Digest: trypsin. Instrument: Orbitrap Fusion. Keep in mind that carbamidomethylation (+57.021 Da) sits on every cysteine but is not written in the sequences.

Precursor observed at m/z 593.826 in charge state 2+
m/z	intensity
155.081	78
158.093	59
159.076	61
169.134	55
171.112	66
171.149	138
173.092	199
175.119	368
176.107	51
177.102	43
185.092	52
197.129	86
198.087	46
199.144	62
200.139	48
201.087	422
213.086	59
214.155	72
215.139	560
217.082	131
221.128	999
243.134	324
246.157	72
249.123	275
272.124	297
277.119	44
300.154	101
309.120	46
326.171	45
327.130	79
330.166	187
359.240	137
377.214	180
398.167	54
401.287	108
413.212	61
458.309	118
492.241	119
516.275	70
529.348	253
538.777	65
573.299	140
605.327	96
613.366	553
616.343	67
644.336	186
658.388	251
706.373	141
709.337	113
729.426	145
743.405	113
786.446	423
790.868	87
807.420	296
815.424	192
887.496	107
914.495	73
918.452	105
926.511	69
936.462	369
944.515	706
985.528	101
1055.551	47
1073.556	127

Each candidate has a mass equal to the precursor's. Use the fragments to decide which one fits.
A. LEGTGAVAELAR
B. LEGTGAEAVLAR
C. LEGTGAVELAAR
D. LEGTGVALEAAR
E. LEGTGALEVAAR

Answer: B (LEGTGAEAVLAR). How many b and y ions does each candidate match? 11 for A, 13 for B, 10 for C, 9 for D and 10 for E.

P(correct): 99%
Peak labels:
944.515 y10
215.139 a2
786.446 y8
175.119 y1
243.134 b2
272.124 int AEA
529.348 y5
658.388 y6
729.426 y7
359.240 y3
1073.556 y11
458.309 y4
887.496 y9
300.154 b3
246.157 y2
926.511 y10-H2O
158.093 y1-NH3
1055.551 y11-H2O
Probably co-isolated: TFETTLDTTR [z=2] - b2 249.123, y3 377.214, y4 492.241, y5 605.327, y6 706.373, y7 807.420, y8 936.462